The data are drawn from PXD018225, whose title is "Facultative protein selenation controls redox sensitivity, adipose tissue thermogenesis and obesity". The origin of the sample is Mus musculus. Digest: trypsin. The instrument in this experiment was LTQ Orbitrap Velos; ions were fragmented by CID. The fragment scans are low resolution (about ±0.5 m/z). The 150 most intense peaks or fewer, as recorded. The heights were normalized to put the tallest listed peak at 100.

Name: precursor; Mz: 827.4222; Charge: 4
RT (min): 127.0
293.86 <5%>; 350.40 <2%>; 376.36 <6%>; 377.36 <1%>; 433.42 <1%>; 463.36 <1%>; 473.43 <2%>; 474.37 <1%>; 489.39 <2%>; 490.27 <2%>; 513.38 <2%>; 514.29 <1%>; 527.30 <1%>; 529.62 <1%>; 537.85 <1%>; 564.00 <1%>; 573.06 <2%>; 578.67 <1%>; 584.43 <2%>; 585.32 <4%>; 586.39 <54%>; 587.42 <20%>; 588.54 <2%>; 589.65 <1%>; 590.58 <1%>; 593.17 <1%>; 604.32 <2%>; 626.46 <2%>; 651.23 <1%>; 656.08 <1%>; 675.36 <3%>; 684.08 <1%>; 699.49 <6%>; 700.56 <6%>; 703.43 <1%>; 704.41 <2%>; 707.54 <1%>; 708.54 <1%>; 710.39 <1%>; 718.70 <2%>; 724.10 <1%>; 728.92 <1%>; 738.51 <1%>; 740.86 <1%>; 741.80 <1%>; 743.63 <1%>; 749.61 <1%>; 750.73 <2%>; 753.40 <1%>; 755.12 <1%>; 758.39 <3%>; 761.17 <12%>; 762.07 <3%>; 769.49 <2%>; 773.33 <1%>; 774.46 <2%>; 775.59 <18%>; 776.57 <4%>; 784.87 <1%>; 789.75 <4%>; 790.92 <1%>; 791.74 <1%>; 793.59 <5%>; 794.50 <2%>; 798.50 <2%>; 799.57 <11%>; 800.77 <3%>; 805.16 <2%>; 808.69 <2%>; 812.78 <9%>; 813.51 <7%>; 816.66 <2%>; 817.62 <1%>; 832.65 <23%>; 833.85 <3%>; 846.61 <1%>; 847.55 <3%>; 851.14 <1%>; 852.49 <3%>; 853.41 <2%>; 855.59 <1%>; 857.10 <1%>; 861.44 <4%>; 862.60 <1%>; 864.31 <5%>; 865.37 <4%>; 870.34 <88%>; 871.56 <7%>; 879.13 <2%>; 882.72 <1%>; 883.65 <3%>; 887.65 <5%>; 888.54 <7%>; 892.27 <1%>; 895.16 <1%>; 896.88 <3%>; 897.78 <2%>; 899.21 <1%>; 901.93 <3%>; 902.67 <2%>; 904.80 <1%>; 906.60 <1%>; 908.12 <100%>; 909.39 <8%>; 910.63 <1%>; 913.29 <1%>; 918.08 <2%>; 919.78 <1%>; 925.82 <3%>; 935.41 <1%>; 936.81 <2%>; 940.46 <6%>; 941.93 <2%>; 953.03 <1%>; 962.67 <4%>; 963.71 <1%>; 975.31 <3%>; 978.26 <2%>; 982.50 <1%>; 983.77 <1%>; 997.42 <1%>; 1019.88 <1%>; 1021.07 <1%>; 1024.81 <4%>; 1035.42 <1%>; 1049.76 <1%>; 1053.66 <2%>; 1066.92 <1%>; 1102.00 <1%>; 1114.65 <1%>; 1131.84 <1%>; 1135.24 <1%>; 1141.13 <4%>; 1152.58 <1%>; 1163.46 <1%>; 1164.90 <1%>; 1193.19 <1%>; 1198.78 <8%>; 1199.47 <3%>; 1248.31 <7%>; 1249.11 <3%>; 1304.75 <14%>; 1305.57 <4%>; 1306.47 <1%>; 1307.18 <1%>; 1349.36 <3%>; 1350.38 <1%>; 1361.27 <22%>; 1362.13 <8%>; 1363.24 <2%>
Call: [+229.1629]-SQDFC[+125.0477]C[+125.0477]EGC[+125.0477]GSAMK[+229.1629]DVLLPLK[+229.1629]
Assignment confidence: 0.99
Not ruled out: nothing close
Molecular formula: C136[13C]12H235N30[15N]3O43S4; Matched intensity: 23%; Bonds covered: 9 of 20; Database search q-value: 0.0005; Source protein: Ubiquitin-conjugating enzyme E2 J1 (Ube2j1, Q9JJZ4); Organism: Mus musculus; Measured neutral mass: 3305.660 Da; Residues whose order the peaks leave open: S1-S11, M13-K14
Peak assignments: 376.36 y1, 489.39 y2, 586.39 y3, 699.49 y4, 812.78 y5, 793.59 y10²⁺, 896.88 b12²⁺, 1141.13 b14²⁺, 1198.78 b15²⁺, 1248.31 b16²⁺, 1304.75 b17²⁺, 1361.27 b18²⁺, 377.36 y1 M+1, 587.42 y3 M+1